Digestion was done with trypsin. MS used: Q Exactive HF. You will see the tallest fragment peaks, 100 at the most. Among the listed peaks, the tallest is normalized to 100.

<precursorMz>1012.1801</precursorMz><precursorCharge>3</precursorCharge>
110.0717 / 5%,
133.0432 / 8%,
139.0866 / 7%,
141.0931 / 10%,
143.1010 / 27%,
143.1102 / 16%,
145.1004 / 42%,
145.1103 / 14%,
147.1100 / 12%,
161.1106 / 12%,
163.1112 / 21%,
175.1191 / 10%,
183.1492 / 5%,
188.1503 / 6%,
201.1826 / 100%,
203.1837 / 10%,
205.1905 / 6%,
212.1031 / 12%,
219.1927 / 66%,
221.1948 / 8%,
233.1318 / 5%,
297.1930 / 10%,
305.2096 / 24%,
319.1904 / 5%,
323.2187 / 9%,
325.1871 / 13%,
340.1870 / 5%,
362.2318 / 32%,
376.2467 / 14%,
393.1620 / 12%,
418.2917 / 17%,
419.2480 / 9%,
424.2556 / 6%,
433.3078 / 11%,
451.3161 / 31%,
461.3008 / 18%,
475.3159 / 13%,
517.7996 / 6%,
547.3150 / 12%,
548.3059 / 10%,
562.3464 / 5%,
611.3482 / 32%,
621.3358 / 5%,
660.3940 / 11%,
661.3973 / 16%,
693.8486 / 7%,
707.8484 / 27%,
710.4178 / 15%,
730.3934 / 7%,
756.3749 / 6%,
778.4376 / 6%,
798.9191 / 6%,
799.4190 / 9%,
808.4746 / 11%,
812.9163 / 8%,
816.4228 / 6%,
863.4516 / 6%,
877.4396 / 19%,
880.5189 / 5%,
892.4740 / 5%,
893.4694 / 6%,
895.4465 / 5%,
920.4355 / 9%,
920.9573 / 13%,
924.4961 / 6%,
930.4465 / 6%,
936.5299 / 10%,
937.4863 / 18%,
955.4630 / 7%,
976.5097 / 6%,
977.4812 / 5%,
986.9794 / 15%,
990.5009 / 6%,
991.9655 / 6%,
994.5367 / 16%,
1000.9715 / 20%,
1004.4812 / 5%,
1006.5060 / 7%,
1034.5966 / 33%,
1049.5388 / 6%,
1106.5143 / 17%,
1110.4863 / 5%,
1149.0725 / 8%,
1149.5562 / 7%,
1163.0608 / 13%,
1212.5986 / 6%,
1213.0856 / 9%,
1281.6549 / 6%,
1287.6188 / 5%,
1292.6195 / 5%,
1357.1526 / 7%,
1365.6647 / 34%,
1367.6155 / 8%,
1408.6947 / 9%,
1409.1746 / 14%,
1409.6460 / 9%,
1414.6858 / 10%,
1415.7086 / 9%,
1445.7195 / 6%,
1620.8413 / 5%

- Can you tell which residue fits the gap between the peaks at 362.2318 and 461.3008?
  The separation is 99.0690, consistent with valine (V) at residue mass 99.0684.

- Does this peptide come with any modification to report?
  Yes. Modification(s): an iTRAQ 8-plex tag on the N-terminus, carbamidomethylation on C3, carbamidomethylation on C4, carbamidomethylation on C15, carbamidomethylation on C21 and an iTRAQ 8-plex tag on K22.

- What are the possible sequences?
  [+304.2054]-GVC[+57.0215]C[+57.0215]RPPGPEPLESC[+57.0215]PGGLVC[+57.0215]K[+304.2054] [99%]

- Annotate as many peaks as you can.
  imm C(cam) 133.0432 | int PGG 212.1031 | int PGGL 325.1871 | int EPL 340.1870 | b1 362.2318 | int PGGLV 424.2556 | a2 433.3078 | y1 451.3161 | b2 461.3008 | y7^2 517.7996 | y2 611.3482 | b3 621.3358 | b10^2 707.8484 | y3 710.4178 | b11^2 756.3749 | b12^2 812.9163 | b13^2 877.4396 | y5 880.5189 | b5-NH3 920.4355 | b14^2 920.9573 | b15-H2O^2 991.9655 | b15^2 1000.9715 | precursor-NH3^3 1006.5060 | y7 1034.5966 | y17^2 1049.5388 | b18^2 1106.5143 | b19^2 1163.0608 | b20^2 1212.5986 | y9 1281.6549 | y20^2 1287.6188 | b21^2 1292.6195 | b10 1414.6858 | y12 1620.8413

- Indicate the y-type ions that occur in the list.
  y1, y2, y3, y5, y7, y9, y12, y17 and y20.

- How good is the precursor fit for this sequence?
  Error in ppm: +2.2 (calculated m/z 1012.1779).

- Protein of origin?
  Masquerade-like protein (C7M84_000416, A0A3R7N9H7), residues 253 to 274.